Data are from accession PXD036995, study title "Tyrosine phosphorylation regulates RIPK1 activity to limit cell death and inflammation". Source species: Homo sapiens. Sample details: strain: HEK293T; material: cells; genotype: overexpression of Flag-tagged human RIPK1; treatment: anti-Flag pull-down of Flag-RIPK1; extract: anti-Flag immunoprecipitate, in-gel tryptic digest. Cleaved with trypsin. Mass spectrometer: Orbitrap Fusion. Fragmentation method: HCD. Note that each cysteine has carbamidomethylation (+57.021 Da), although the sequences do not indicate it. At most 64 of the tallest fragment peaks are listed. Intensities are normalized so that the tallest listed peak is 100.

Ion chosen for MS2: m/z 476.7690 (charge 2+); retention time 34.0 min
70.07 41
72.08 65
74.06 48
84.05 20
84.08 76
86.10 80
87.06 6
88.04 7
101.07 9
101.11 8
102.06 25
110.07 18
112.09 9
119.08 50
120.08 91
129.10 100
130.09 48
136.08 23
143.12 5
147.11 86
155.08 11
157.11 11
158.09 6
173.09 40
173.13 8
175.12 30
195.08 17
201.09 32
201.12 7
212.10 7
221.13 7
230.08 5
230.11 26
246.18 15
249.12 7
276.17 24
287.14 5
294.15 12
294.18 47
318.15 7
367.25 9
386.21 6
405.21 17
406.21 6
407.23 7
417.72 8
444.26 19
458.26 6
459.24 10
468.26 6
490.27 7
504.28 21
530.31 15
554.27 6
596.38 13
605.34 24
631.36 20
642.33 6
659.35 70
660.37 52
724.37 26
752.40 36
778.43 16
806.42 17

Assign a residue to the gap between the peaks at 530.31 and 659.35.
The gap comes to 129.04. The residue that fits is glutamate (E), residue mass 129.04.

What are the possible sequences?
RPIYEFK - 0.99

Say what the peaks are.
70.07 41 P immonium
72.08 65 ?
74.06 48 ?
84.05 20 E-H2O immonium
84.08 76 K-NH3 immonium
86.10 80 L/I immonium
87.06 6 ?
88.04 7 ?
101.07 9 ?
101.11 8 K immonium
102.06 25 E immonium
110.07 18 ?
112.09 9 R-NH3 immonium
119.08 50 ?
120.08 91 F immonium
129.10 100 y1-H2O
130.09 48 y1-NH3
136.08 23 Y immonium
143.12 5 ?
147.11 86 y1
155.08 11 ?
157.11 11 ?
158.09 6 ?
173.09 40 ?
173.13 8 ?
175.12 30 ?
195.08 17 ?
201.09 32 ?
201.12 7 ?
212.10 7 ?
221.13 7 ?
230.08 5 ?
230.11 26 ?
246.18 15 ?
249.12 7 ?
276.17 24 ?
287.14 5 ?
294.15 12 ?
294.18 47 y2
318.15 7 ?
367.25 9 b3
386.21 6 ?
405.21 17 y3-H2O
406.21 6 ?
407.23 7 ?
417.72 8 ?
444.26 19 ?
458.26 6 ?
459.24 10 ?
468.26 6 p-NH3++
490.27 7 ?
504.28 21 ?
530.31 15 b4
554.27 6 ?
596.38 13 ?
605.34 24 ?
631.36 20 a5
642.33 6 b5-NH3
659.35 70 b5
660.37 52 ?
724.37 26 ?
752.40 36 ?
778.43 16 a6
806.42 17 b6
Likely also present: TQGLM[Oxidation]IM[Oxidation]K [z=2] - b2 230.11, b3 287.14, y2 294.15, y3 407.23, y4 554.27, y6 724.37